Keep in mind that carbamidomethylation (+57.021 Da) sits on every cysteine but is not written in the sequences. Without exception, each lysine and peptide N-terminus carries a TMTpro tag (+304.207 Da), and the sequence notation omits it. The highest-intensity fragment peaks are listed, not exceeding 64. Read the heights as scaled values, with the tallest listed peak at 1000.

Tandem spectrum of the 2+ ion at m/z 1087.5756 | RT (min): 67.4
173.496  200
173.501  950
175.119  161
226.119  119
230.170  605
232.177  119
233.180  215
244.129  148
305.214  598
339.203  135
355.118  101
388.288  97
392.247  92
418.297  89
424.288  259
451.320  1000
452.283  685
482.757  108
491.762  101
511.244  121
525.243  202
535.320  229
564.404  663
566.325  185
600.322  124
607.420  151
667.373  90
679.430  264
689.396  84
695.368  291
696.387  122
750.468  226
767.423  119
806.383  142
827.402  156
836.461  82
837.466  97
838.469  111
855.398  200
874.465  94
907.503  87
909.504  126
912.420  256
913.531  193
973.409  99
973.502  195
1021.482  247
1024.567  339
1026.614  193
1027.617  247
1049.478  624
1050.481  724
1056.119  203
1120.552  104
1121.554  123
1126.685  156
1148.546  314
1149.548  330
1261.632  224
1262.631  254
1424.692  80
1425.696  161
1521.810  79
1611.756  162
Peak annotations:
y1 +K 451.320
y2 +I 564.404
y3 +D 679.430
y4 +A 750.468
y5 +Y 913.531
y6 +L 1026.614
b1 +F 452.283
b2 +N 566.325
b3 +E 695.368
b4 +C 855.398
b5 +G 912.420
b6 +H 1049.478
b6^2 525.243
b7 +V 1148.546
b8 +L 1261.632
b9 +Y 1424.692
a1 424.288
a3 667.373
a4 827.402
a6 1021.482
a7 1120.552
internal CGH 355.118
cleaved tag 305.214
y6 M+1 1027.617
b6 M+1 1050.481
a7 M+1 1121.554
b7 M+1 1149.548
b8 M+1 1262.631
Sequences that fit:
1. FNECGHVLYADIK (99%)
Modified residues: only the fixed ones; Observed mass: 2173.137 Da

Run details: Species of origin: Rattus norvegicus. The protease here was trypsin. Tandem mass spectra were obtained on Orbitrap Fusion by means of HCD fragmentation.